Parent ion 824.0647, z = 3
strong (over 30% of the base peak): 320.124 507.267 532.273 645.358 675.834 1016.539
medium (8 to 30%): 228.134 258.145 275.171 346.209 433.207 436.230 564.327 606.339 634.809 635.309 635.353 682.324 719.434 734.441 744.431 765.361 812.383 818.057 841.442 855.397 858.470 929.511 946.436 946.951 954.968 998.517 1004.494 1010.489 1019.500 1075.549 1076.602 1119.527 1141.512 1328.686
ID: NGFIQSLKDDPSQSANVLGEAQK, carrying an aluminium ion in place of three protons (+23.958 Da) at an undetermined site (toss-up, 40%)
Annotation: 258.15 (y2-NH3) | 275.17 (y2) | 346.21 (y3) | 532.27 (y5) | 645.36 (y6) | 744.43 (y7) | 818.06 (parent-H2O+++) | 841.44 (y8-NH3) | 858.47 (y8) | 929.51 (y9) | 946.95 (y18-H2O++) | 1016.54 (y10) | 1328.69 (y13)

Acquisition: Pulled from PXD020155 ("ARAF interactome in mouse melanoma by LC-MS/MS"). Sample: Mus musculus. Conditions of this sample: strain: NRAS-mutated mouse melanoma cells; material: cultured melanoma cells; medium: HAM F-12 with 10% fetal bovine serum; extract: anti-ARAF immunoprecipitation, on-bead tryptic digest. Proteolysis was carried out with trypsin. How were the spectra acquired? On Q Exactive HF-X, using HCD.